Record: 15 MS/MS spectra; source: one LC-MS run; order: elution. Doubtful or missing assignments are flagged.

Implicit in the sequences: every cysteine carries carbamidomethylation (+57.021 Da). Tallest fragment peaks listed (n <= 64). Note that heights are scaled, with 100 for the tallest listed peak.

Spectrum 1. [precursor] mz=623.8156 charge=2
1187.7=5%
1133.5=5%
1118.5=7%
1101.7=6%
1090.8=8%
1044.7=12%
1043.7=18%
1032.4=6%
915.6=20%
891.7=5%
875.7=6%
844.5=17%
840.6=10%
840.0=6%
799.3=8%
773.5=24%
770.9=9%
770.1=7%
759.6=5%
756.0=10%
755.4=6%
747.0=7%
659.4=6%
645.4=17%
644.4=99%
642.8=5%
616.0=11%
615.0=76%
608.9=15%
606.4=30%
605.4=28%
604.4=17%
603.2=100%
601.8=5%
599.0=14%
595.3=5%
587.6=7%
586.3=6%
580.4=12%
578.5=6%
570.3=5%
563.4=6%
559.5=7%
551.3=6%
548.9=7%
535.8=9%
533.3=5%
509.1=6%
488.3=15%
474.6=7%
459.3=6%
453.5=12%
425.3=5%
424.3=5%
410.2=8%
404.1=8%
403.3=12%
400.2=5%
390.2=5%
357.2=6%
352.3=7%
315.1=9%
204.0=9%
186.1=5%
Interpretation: RAEMN(deam)GLAAQGK
P(correct): 99%
Fragment assignments:
ion	m/z
y2	204.0
y4	403.3
y5	474.6
y6	587.6
y7	644.4
y8	759.6
y11	1090.8
b3	357.2
b4	488.3
b5	603.2
b7	773.5
b8	844.5
b9	915.6
b10	1043.7
y3-NH3	315.1
y6-NH3	570.3
b5-NH3	586.3
b7-H2O	755.4
precursor-H2O 2+	615.0
b5 13C	604.4
y7 13C	645.4
b10 13C	1044.7

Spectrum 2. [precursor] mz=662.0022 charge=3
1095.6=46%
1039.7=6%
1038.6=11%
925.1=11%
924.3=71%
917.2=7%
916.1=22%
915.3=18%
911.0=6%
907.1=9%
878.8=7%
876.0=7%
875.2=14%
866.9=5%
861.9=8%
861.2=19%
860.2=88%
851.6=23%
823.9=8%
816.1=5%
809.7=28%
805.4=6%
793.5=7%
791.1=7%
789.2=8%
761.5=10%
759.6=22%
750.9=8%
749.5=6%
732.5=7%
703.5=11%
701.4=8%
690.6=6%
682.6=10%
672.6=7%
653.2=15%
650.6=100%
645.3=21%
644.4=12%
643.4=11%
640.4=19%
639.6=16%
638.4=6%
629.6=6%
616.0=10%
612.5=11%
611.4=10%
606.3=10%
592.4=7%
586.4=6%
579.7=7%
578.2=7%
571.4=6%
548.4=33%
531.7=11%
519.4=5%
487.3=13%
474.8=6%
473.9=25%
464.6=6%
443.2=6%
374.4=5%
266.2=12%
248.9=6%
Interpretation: HQTVLENTN(deam)GKNTAAWAK
P(correct): 90%
Not ruled out: HQTVLEN(deam)TNGKNTAAWAK, probability 10%
Localization is not certain.
Fragment assignments, assuming the first:
ion	m/z
y7	761.5
y9 2+	473.9
y10 2+	531.7
y13 2+	703.5
y15 2+	809.7
y16 2+	860.2
y17 2+	924.3
b2	266.2
b9	1038.6
b10	1095.6
b10 2+	548.4
b11 2+	612.5
b15 2+	791.1
b6-H2O	690.6
b7-NH3	805.4
b16-H2O 2+	875.2
b9 13C	1039.7

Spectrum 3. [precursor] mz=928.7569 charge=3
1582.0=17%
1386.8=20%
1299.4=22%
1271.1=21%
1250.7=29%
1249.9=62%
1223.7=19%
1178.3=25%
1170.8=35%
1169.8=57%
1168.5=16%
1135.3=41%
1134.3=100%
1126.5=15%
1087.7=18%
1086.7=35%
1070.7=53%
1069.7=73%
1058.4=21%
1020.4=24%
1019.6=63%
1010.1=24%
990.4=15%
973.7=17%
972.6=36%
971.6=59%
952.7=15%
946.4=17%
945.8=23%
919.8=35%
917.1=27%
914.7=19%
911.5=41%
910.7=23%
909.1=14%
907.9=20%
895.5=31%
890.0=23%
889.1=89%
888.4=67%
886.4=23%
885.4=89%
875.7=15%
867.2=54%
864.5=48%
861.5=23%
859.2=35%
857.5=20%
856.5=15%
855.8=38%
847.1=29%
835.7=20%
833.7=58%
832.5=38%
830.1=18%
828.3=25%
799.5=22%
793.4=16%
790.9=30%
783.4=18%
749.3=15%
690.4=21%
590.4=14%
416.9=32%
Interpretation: VSVCAETFNPDEEEDN(deam)DPRVVHPK
P(correct): 45%
Not ruled out: VSVCAETFN(deam)PDEEEDNDPRVVHPK, probability 30%
Localization is not certain.
Fragment assignments, assuming the first:
ion	m/z
y7	832.5
y7 2+	416.9
y15 2+	889.1
y16 2+	945.8
y17 2+	1019.6
y18 2+	1069.7
y19 2+	1134.3
y20 2+	1169.8
y21 2+	1249.9
y21 3+	833.7
y22 2+	1299.4
b16 2+	919.8
b22 2+	1271.1
b9-H2O	990.4

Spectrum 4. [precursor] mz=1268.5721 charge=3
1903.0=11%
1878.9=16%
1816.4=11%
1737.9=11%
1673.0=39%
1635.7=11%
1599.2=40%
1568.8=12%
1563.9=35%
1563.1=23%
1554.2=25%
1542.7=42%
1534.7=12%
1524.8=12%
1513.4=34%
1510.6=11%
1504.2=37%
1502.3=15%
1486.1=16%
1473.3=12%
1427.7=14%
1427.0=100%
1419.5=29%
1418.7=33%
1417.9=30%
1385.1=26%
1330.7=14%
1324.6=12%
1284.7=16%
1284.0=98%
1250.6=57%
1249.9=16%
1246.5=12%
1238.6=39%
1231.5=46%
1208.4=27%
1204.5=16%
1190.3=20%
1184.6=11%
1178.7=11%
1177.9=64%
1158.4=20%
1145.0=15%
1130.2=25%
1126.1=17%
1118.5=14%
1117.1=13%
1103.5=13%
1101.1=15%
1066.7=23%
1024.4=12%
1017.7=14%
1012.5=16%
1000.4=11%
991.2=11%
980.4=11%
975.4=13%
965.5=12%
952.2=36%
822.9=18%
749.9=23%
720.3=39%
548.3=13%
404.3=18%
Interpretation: MSLEFATGDGTQPN(deam)GGLSHTGTPKPAGVQMDQPCCR
P(correct): 60%
Fragment assignments:
ion	m/z
y5	720.3
y10	1250.6
y12	1418.7
y17	1903.0
y22 2+	1177.9
y24 2+	1284.0
y27 2+	1427.0
y30 2+	1563.1
y31 2+	1599.2
y33 3+	1158.4
b12	1238.6
b31 2+	1542.7
y27-H2O 2+	1417.9
b24-H2O 2+	1184.6
y12 13C	1419.5

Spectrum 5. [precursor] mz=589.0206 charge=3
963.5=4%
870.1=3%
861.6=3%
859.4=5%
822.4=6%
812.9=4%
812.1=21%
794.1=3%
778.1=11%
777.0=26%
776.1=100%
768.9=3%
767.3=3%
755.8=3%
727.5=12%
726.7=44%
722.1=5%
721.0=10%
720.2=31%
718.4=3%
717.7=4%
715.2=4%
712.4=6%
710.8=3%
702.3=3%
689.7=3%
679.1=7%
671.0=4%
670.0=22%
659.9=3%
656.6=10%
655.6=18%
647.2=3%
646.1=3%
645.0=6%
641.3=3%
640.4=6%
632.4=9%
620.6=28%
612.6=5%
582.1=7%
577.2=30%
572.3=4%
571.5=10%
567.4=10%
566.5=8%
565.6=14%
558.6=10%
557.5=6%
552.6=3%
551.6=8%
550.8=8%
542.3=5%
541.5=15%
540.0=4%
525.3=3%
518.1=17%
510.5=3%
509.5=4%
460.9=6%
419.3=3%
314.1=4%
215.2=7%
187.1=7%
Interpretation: TLVLVPLLANN(deam)RERR
P(correct): 25%
Not ruled out: TLVLVPLLAN(deam)NRERR, probability 25%; TLVLVPLLANNR(cit)ERR, probability 15%; TLVLVPLLANNRER(cit)R, probability 10%
Localization is not certain.
Fragment assignments, assuming the first:
ion	m/z
y10 2+	620.6
y11 2+	670.0
y12 2+	726.7
y13 2+	776.1
b2	215.2
b10 2+	518.1
a2	187.1

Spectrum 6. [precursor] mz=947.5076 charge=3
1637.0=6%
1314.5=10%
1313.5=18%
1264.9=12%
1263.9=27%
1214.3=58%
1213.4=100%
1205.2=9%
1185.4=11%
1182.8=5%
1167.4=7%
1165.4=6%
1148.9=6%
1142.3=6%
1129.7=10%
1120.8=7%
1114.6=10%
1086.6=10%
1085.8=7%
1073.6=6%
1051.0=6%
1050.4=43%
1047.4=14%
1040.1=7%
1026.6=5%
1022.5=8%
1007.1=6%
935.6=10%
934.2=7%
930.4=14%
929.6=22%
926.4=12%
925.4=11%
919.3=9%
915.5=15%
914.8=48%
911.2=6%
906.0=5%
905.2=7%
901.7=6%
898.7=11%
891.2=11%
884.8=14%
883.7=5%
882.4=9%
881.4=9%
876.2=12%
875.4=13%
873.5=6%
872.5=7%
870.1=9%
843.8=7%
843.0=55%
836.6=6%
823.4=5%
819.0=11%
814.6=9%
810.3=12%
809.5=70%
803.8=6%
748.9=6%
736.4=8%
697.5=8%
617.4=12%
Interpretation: TLVTPASASESPAALEPDPKSSQTTLLK with an M+1 precursor
P(correct): 65%
Fragment assignments:
ion	m/z
y15 2+	814.6
y17 2+	898.7
y20 2+	1050.4
y24 2+	1213.4
y24 3+	809.5
y25 2+	1263.9
y25 3+	843.0
y26 2+	1313.5
b11-H2O	1026.6

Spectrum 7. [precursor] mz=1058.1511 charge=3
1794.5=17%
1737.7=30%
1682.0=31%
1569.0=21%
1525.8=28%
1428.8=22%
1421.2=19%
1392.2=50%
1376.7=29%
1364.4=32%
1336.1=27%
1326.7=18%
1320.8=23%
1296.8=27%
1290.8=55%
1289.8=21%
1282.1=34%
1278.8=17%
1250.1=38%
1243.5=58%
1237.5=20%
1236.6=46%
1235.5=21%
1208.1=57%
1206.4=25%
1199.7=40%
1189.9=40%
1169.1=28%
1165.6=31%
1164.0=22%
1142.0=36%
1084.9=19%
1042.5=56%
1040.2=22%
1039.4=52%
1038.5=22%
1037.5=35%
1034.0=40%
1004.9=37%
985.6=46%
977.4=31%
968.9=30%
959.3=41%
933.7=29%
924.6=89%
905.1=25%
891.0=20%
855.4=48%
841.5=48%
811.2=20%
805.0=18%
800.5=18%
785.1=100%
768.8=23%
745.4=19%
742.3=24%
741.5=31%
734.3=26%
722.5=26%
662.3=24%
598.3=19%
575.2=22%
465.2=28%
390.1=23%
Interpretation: AEMNGLAAQ(deam)GKYEGSGDGGAAAQSLYVANHAY
P(correct): 40%
Not ruled out: AEMN(deam)GLAAQGKYEGSGDGGAAAQSLYVANHAY, probability 10%
Localization is not certain.
Fragment assignments, assuming the first:
ion	m/z
y3	390.1
y5	575.2
y9	1037.5
y10	1165.6
y11	1236.6
y19 2+	905.1
y24 2+	1208.1
y25 2+	1243.5
y27 2+	1336.1
y27 3+	891.0
y28 2+	1364.4
y29 2+	1421.2
b12	1235.5
b18	1737.7
b20 2+	933.7
b21 2+	968.9
b22 2+	1004.9
b26 2+	1250.1
b29 2+	1392.2
y12-H2O	1289.8
b6-H2O	598.3
b20-H2O 2+	924.6
b27-H2O 2+	1290.8
y9 13C	1038.5
y11 13C	1237.5

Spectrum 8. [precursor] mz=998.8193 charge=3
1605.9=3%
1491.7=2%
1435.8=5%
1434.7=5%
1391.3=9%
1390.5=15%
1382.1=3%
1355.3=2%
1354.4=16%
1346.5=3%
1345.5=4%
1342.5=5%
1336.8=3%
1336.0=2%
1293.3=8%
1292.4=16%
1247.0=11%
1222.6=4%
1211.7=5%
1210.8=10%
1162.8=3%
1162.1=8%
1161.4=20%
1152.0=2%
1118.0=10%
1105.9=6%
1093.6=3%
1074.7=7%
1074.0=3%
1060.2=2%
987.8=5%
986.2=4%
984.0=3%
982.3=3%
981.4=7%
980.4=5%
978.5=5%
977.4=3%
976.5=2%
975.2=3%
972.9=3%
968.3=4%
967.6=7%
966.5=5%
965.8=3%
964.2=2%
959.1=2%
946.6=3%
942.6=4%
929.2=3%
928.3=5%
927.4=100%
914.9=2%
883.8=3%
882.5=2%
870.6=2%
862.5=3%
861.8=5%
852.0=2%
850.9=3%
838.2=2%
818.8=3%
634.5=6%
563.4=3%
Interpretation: NTPVYVSSPTWENHN(deam)GVFSAAGFKDIR
P(correct): 60%
Not ruled out: NTPVYVSSPTWEN(deam)HNGVFSAAGFKDIR, probability 15%
Localization is not certain.
Fragment assignments, assuming the first:
ion	m/z
y19 2+	1074.0
y21 2+	1161.4
y23 2+	1292.4
y25 2+	1390.5
b17 2+	942.6
b25 2+	1354.4
y9-H2O	946.6
y10-H2O	1093.6
y25 3+ or b9-H2O	927.4
y22 2+ or y11	1210.8

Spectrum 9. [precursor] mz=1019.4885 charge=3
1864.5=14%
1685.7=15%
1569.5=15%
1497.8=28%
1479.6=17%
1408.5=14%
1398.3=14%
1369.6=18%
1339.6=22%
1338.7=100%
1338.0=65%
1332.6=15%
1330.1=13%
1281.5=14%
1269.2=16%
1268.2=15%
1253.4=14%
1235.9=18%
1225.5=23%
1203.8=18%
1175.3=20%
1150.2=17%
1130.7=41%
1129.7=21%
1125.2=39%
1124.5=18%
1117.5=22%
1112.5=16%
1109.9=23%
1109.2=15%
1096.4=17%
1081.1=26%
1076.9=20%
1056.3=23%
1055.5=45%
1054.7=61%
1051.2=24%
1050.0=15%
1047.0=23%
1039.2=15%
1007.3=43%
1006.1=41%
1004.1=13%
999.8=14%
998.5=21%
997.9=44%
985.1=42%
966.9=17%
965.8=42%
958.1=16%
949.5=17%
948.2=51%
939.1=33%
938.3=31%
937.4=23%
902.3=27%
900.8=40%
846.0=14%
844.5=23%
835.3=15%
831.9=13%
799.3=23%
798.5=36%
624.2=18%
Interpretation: LMHPQPEDPAKESVQ(deam)DENLVFEEFAR
P(correct): 30%
Not ruled out: LMHPQPEDPAKESVQDEN(deam)LVFEEFAR, probability 20%
Localization is not certain.
Fragment assignments, assuming the first:
ion	m/z
y6	798.5
y9	1124.5
y10	1253.4
y12	1497.8
y18 2+	1054.7
y19 2+	1112.5
y21 2+	1225.5
y23 2+	1338.0
y24 3+	938.3
b16 2+	902.3
b21 2+	1203.8
b22 2+	1268.2
b22 3+	846.0
b23 2+	1332.6
b17-H2O 2+	958.1

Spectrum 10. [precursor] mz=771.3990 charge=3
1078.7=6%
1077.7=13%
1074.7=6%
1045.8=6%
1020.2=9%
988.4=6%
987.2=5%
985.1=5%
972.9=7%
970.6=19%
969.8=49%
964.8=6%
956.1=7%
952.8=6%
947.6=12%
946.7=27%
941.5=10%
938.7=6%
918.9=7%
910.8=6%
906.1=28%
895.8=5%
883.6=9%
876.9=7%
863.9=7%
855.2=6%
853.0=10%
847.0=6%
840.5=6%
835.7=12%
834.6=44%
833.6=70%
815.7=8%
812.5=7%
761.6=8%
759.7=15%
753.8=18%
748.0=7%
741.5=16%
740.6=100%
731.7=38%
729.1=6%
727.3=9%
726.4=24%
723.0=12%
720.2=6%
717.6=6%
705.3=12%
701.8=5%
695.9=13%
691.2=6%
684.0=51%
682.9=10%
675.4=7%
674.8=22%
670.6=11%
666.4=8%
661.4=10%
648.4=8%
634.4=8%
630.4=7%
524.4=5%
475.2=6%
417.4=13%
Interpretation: ASN(deam)TGAGDRFSSDVLPTLLVYK
P(correct): 25%
Not ruled out: ASNTGAGDR(cit)FSSDVLPTLLVYK, probability 15%
Localization is not certain.
Fragment assignments, assuming the first:
ion	m/z
y7	833.6
y7 2+	417.4
y8	946.7
y9	1045.8
y17 2+	941.5
y18 2+	969.8
y19 2+	1020.2
y20 2+	1077.7
b13 2+	634.4
b14 2+	684.0
b15 2+	740.6
b15-H2O 2+	731.7
y7 13C	834.6
y8 13C	947.6

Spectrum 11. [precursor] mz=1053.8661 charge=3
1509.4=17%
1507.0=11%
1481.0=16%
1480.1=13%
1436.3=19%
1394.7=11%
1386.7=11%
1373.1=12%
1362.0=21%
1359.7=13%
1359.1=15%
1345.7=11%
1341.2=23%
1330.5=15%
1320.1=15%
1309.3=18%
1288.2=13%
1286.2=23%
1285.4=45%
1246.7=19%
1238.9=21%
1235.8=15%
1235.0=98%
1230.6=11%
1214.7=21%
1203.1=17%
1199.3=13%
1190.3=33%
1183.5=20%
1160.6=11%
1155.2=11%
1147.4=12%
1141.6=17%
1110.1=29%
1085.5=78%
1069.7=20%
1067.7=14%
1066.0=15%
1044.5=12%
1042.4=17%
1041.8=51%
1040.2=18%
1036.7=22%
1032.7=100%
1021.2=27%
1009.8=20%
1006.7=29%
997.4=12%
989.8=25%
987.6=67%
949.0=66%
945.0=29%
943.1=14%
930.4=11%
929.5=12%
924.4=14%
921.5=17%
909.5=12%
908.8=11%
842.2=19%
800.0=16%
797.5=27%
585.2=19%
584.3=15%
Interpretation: unassigned

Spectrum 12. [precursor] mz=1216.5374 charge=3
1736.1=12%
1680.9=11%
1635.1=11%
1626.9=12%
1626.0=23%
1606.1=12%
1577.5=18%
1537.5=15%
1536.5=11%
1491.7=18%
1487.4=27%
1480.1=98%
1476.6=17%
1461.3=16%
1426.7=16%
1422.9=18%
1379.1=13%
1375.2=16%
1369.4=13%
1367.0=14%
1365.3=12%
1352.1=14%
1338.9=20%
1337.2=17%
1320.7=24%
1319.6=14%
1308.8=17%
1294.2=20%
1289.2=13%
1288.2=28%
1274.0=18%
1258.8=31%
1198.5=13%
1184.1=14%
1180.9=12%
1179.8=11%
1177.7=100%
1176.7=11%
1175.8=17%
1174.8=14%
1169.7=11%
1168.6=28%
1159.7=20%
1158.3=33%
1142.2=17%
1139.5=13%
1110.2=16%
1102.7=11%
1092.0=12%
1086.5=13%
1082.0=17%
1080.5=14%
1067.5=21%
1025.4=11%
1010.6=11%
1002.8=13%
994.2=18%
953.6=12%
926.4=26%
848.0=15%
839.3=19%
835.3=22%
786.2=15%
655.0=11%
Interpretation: CSLQAEPGQTPESQGGPAPEMDNLM(ox)DMLANTQGR with an M+1 precursor
P(correct): 40%
Not ruled out: CSLQAEPGQTPESQGGPAPEMDNLMDM(ox)LANTQGR with an M+1 precursor, probability 25%; CSLQAEPGQTPESQGGPAPEM(ox)DNLMDMLANTQGR with an M+1 precursor, probability 20%
Localization is not certain.
Fragment assignments, assuming the first:
ion	m/z
y16 2+	926.4
y18 2+	1010.6
y20 2+	1067.5
y24 2+	1288.2
y25 2+	1338.9
y28 2+	1480.1
b26 2+	1379.1
b29 2+	1536.5
y13-H2O	1476.6
b7 or b15 2+	786.2

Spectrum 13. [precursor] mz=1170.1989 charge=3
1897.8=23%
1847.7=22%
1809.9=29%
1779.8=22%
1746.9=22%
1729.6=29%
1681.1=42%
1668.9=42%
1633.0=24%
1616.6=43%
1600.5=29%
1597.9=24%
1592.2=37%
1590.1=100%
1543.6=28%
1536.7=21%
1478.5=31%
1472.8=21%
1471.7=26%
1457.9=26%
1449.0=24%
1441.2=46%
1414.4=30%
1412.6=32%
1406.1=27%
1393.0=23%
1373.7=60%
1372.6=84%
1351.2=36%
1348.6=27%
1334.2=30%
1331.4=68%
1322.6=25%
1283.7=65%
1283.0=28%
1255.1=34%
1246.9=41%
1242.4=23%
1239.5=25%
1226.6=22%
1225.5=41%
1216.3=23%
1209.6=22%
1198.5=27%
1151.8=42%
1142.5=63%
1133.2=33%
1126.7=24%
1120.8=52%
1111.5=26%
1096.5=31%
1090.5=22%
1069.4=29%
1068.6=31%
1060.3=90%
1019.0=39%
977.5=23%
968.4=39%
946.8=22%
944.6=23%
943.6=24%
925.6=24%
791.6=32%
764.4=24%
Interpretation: VLEDVGKTTPQYMEGMEQVFEQCQQFEEK with an M+1 precursor
P(correct): 90%
Fragment assignments:
ion	m/z
y7	968.4
y8	1096.5
y9	1225.5
y10	1372.6
y11	1471.7
y20 2+	1283.0
b9	943.6
b16	1779.8
b18 2+	1019.0
b19 2+	1068.6
b20 2+	1142.5
b24 2+	1414.4
b25 2+	1478.5
b27 2+	1616.6
b28 2+	1681.1
b9-H2O	925.6
b20-H2O 2+	1133.2
b24-NH3 2+ or b24-H2O 2+	1406.1
y9 13C	1226.6
y10 13C	1373.7
y11 13C	1472.8

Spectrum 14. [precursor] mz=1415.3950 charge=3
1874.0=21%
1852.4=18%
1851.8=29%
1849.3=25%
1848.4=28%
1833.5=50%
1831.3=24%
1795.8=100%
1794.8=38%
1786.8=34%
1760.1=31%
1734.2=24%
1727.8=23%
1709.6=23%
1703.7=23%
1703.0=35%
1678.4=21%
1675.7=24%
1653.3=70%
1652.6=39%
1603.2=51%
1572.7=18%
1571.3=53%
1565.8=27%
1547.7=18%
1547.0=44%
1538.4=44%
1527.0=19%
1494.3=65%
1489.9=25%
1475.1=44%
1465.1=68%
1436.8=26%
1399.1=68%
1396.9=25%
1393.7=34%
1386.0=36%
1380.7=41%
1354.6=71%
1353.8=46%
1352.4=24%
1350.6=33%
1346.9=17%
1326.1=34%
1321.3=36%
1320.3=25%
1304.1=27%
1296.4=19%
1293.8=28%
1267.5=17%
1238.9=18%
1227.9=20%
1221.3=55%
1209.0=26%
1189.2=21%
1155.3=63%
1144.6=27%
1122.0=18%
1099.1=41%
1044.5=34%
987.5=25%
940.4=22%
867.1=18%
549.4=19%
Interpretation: VSVEQIANVVLYSSDYYVKPVASEETQEKVQPN(deam)STLTK
P(correct): 60%
Not ruled out: VSVEQIANVVLYSSDYYVKPVASEETQ(deam)EKVQPNSTLTK, probability 15%; VSVEQIANVVLYSSDYYVKPVASEETQEKVQ(deam)PNSTLTK, probability 10%
Localization is not certain.
Fragment assignments, assuming the first:
ion	m/z
y5	549.4
y15 2+	867.1
y19 2+	1044.5
y26 2+	1465.1
y27 2+	1547.0
y28 2+	1603.2
y29 2+	1653.3
y32 2+	1794.8
y33 2+	1851.8
y36 3+	1353.8
b9	940.4
b14	1489.9
b25 2+	1386.0
b30 2+	1678.4
b33 2+	1848.4
y17-NH3	1874.0

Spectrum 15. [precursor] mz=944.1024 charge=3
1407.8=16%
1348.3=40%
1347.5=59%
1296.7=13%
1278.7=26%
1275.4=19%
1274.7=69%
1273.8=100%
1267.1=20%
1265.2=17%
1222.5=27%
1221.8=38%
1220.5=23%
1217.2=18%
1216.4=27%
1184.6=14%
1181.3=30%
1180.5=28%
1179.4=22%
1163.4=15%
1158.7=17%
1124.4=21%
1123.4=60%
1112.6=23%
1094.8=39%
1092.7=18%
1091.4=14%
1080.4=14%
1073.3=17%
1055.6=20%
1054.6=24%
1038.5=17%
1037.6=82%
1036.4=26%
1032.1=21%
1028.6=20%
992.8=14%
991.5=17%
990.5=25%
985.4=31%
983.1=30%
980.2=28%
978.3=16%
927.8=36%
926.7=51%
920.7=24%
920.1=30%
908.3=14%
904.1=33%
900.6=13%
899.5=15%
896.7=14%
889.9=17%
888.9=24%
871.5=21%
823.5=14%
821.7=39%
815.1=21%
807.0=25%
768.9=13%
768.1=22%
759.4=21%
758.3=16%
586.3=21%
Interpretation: HFDADGN(deam)GYIEGKELENFFQELEK
P(correct): 98%
Fragment assignments:
ion	m/z
y8	1054.6
y10	1296.7
y18 2+	1094.8
y19 2+	1123.4
y20 2+	1180.5
y21 2+	1216.4
y22 2+	1273.8
y23 2+	1347.5
b5	586.3
b7	758.3
b9	978.3
b10	1091.4
b11	1220.5
b14 2+	768.1
b16 2+	888.9
b21 2+	1221.8
b10-H2O	1073.3
y8 13C	1055.6

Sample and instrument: Sample origin: Rattus norvegicus. Experimental condition: strain: Brown Norway; material: retina; health: ocular hypertension; treatment: hypertonic saline episcleral vein injection; time: 3 weeks after ocular hypertension. Proteins were subjected to digestion with trypsin. Recorded on LTQ Orbitrap Velos. The fragment scans are low resolution (about ±0.5 m/z).